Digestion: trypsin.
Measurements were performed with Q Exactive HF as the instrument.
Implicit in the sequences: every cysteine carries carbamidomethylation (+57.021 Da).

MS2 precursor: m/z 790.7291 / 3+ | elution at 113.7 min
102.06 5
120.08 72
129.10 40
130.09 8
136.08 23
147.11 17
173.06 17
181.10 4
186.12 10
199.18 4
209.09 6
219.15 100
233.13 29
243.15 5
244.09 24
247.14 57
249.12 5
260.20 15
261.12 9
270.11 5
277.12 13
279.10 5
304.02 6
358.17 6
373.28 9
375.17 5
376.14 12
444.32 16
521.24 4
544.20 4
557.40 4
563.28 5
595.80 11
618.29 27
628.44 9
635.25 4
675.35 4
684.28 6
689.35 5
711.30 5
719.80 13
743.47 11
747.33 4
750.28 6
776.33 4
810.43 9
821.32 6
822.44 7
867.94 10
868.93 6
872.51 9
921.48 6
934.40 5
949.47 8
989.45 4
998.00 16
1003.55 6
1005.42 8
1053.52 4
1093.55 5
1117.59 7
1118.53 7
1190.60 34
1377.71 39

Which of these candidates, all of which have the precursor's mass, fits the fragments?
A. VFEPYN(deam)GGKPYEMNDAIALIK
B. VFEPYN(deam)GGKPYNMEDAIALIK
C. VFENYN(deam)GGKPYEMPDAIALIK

B, which is VFEPYN(deam)GGKPYNMEDAIALIK.

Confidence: almost certain
Peak identities:
* 102.06 = imm(E)
* 120.08 = imm(F)
* 129.10 = y1-H2O
* 130.09 = y1-NH3
* 136.08 = imm(Y)
* 147.11 = y1
* 173.06 = N(deam)G internal
* 186.12 = GK internal
* 219.15 = a2
* 233.13 = PY-CO internal
* 243.15 = GGK internal
* 247.14 = b2
* 249.12 = FE-CO internal
* 260.20 = y2
* 261.12 = PY internal
* 277.12 = FE internal
* 279.10 = YN(deam) internal
* 358.17 = b3-H2O
* 373.28 = y3
* 375.17 = PYN internal
* 444.32 = y4
* 557.40 = y5
* 618.29 = b5-H2O
* 628.44 = y6
* 635.25 = PYNME internal
* 689.35 = y12^2
* 743.47 = y7
* 750.28 = PYNMED internal
* 810.43 = y15^2
* 867.94 = y16^2
* 872.51 = y8
* 949.47 = y17^2
* 998.00 = y18^2
* 1003.55 = y9
* 1053.52 = y19-H2O^2
* 1117.59 = y10
* 1377.71 = y12